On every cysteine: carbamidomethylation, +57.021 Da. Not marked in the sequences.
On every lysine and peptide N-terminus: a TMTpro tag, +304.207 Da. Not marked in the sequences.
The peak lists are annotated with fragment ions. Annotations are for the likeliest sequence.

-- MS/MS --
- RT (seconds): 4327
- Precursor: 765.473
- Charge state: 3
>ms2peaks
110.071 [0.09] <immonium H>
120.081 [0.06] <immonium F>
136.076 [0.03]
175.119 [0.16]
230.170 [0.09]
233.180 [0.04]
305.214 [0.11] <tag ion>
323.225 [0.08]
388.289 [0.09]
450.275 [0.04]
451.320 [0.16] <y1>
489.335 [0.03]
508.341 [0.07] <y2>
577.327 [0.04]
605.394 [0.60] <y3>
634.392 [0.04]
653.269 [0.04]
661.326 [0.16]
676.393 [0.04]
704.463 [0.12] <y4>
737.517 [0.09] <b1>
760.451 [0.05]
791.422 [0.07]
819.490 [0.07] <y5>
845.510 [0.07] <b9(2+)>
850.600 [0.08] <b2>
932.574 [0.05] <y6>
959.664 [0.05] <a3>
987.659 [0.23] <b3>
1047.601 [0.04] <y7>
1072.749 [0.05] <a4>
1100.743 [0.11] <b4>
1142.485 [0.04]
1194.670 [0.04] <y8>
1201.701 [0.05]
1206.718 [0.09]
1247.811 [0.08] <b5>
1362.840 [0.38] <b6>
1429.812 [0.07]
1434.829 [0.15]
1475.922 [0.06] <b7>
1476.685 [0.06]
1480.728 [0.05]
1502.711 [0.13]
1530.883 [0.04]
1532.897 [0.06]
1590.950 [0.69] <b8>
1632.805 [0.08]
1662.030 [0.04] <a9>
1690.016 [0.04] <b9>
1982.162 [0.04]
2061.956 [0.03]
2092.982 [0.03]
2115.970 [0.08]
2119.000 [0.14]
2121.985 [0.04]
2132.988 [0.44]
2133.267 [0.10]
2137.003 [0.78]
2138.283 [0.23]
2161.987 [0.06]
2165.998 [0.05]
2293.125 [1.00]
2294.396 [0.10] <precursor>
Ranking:
* KIHLFDIDVPGK | firm, 99%
Mods: only the fixed ones | Chemical formula: C89[13C]21H179N19[15N]6O26 | Calculated monoisotopic mass: 2293.3980 Da | Share of listed intensity explained: 42% | Source protein: Omega-amidase NIT2 (Nit2, Q497B0) | Precursor neutral mass: 2293.397 Da

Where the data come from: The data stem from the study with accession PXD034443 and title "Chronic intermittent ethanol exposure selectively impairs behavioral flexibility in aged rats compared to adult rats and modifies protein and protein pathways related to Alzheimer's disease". Biological source: Rattus norvegicus. Digestion protease: trypsin. Measured on Q Exactive HF.